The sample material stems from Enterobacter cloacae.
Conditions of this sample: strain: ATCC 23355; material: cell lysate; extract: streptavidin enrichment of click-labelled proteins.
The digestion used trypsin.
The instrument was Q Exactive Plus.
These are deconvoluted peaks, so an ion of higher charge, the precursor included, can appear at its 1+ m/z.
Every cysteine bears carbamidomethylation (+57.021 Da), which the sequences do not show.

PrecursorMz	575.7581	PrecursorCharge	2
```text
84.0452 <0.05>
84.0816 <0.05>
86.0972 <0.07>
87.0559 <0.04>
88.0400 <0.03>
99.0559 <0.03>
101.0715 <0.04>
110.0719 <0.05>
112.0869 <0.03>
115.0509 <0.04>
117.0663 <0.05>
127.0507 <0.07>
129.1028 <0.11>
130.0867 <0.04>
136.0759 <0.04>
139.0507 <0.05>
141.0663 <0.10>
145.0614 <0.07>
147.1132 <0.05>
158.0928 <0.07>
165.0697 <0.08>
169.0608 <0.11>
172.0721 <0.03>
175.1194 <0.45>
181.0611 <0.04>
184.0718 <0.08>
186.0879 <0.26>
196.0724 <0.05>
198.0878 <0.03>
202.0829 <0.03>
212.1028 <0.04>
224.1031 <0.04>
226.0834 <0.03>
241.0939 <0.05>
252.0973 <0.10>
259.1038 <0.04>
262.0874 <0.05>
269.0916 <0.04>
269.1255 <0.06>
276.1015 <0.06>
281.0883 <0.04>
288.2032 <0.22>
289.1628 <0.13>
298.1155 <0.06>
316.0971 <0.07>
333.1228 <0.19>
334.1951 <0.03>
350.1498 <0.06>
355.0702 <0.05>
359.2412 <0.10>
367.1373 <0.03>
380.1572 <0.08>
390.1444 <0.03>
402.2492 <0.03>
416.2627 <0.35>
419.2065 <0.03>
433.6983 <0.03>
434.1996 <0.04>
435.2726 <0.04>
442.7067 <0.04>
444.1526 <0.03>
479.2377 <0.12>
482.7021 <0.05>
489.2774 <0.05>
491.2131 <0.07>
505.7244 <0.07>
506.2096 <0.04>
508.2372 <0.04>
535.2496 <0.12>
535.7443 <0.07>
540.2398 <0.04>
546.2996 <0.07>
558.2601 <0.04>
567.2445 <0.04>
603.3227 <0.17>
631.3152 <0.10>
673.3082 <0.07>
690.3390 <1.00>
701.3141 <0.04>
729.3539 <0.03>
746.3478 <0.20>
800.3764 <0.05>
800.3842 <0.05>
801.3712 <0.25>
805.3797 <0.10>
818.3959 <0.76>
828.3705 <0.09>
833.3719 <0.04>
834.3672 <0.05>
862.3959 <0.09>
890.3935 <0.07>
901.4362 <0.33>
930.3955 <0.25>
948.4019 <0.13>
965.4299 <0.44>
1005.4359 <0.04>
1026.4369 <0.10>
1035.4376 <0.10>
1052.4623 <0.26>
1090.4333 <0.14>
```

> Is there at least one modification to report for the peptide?
Yes, specifically oxidation on M3.

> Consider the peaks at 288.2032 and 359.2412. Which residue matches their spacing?
The difference is 71.0380, which corresponds to alanine (A), residue mass 71.0371.

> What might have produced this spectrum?
#1 ANM(ox)QNCGALR, probability 0.99

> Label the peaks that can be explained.
imm(Q-NH3) (84.0452) | imm(L/I) (86.0972) | imm(N) (87.0559) | imm(Q) (101.0715) | imm(R-NH3) (112.0869) | a2 (158.0928) | b2-NH3 (169.0608) | y1 (175.1194) | b2 (186.0879) | int NM(ox) (262.0874) | b3-CH4SO (269.1255) | int M(ox)Q (276.1015) | y2 (288.2032) | b3-NH3 (316.0971) | b3 (333.1228) | y3 (359.2412) | int NM(ox)Q (390.1444) | y4 (416.2627) | b4-NH3 (444.1526) | y9^2+ (540.2398) | precursor-NH3^2+ (567.2445) | y6-NH3 (673.3082) | y6 (690.3390) | y7-NH3 (801.3712) | y7 (818.3959) | y8-CH4SO (901.4362) | y8-NH3 (948.4019) | y8 (965.4299)

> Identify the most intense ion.
The peak at m/z 690.3390 belongs to y6, i.e. the last 6 residues (NCGALR), charge 1+.